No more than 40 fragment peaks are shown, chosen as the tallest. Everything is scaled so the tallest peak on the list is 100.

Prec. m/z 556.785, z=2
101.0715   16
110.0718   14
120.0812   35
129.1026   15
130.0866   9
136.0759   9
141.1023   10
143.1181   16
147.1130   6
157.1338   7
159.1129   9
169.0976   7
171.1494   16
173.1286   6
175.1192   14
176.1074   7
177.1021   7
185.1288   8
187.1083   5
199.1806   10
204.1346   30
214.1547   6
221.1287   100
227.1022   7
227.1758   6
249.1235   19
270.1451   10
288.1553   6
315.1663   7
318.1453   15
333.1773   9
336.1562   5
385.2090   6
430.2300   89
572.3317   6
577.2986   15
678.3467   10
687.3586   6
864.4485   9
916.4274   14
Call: TFSVTFPE[Carbamidomethyl]K
Confidence in the match: more likely than not, 75%
Precursor neutral mass: 1111.555 Da
Peak assignments: 221.1287 a2 | 430.2300 y3 | 120.0812 immonium F | 249.1235 b2 | 318.1453 b3-H2O | 129.1026 y1-H2O | 577.2986 y4 | 270.1451 internal-SVT-H2O | 678.3467 y5 | 864.4485 y7 | 159.1129 internal-SV-CO | 130.0866 y1-NH3 | 333.1773 y2 | 315.1663 y2-H2O | 169.0976 internal-SV-H2O | 288.1553 internal-SVT | 147.1130 y1 | 336.1562 b3 | 187.1083 internal-SV

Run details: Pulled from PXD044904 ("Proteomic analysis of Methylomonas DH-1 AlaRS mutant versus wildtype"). Species sampled: Methylomonas sp. The study asks why a single-point mutation (L219M) in alanyl-tRNA synthetase raises lactate tolerance in the methanotroph Methylomonas sp. DH-1. Whole-cell proteomes of strains carrying wild-type AlaRS or AlaRS L219M were compared under normal growth and lactate stress. Experimental condition: strain: DH-1; material: cells; medium: nitrate mineral salts medium with 20% methane. The peptides come from proteins digested with trypsin. The mass spectrometer used was Q Exactive Plus, with HCD as the fragmentation method.